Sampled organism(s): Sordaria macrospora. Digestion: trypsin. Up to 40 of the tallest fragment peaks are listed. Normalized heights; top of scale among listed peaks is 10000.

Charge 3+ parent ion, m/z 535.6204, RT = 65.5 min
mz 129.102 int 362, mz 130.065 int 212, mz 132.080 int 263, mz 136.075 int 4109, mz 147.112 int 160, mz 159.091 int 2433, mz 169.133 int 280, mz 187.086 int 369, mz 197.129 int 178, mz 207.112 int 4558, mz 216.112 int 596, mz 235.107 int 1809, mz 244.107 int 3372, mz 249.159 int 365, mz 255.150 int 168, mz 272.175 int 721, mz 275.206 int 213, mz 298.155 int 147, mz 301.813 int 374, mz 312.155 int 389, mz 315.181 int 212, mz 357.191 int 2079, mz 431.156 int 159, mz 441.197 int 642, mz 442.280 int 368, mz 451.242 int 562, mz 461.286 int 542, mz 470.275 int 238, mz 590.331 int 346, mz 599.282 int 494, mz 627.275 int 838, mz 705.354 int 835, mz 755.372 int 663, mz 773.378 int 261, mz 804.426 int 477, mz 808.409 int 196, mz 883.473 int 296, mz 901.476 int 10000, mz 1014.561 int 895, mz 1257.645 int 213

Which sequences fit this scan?
AYIGWIPVDEWKK
Match confidence: almost certain
Next best: nothing close

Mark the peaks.
- y1-H2O, 129.102
- imm. Y, 136.075
- y1, 147.112
- imm. W, 159.091
- int PV-CO, 169.133
- int PV, 197.129
- a2, 207.112
- int GW-CO, 216.112
- b2, 235.107
- int GW, 244.107
- y2, 275.206
- int PVD, 312.155
- int WK, 315.181
- int IGW, 357.191
- int DEW, 431.156
- int PVDE, 441.197
- y7 2+, 451.242
- y3, 461.286
- int IGWI, 470.275
- y4, 590.331
- int PVDEW, 627.275
- y5, 705.354
- int PVDEWK, 755.372
- y6, 804.426
- y7-H2O, 883.473
- y7, 901.476
- y8, 1014.561

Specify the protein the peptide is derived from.
CREG-like beta-barrel domain-containing protein (SMACR_05242, A0A8S8ZVR1), residues 302 to 314.